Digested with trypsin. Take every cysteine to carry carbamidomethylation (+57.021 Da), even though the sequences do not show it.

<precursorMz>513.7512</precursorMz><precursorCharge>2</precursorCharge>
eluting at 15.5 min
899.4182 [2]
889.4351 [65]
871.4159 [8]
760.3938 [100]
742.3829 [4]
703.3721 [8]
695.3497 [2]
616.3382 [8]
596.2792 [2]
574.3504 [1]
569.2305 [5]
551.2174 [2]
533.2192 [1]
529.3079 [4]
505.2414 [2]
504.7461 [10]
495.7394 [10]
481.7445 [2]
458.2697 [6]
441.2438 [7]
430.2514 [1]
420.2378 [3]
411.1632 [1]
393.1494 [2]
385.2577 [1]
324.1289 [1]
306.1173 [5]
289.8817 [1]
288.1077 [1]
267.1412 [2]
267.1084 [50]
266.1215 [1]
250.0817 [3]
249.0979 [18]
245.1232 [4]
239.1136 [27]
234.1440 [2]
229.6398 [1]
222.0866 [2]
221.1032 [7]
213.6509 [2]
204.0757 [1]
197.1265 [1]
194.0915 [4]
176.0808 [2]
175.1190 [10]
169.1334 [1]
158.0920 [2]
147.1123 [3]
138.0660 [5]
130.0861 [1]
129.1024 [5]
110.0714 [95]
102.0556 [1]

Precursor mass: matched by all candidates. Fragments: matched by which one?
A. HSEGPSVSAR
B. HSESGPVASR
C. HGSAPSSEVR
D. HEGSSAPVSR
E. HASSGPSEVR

The answer is D, HEGSSAPVSR.

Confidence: 0.99
Peak assignments: y1 +R (175.1190), y4 +PVS (458.2697), y5 +A (529.3079), y6 +S (616.3382), y7 +S (703.3721), y8 +G (760.3938), y9 +E (889.4351), b2 +HE (267.1084), b3 +G (324.1289), b4 +S (411.1632), b6 +SA (569.2305), y1-NH3 (158.0920), y2-NH3 (245.1232), y4-NH3 (441.2438), y8-H2O (742.3829), b2-H2O (249.0979), b3-H2O (306.1173), b4-H2O (393.1494), b6-H2O (551.2174), a2 (239.1136), parent-H2O^2+ (504.7461), parent-NH3^2+ (505.2414), internal PV-CO (169.1334), internal PV (197.1265), imm E (102.0556), imm H (110.0714)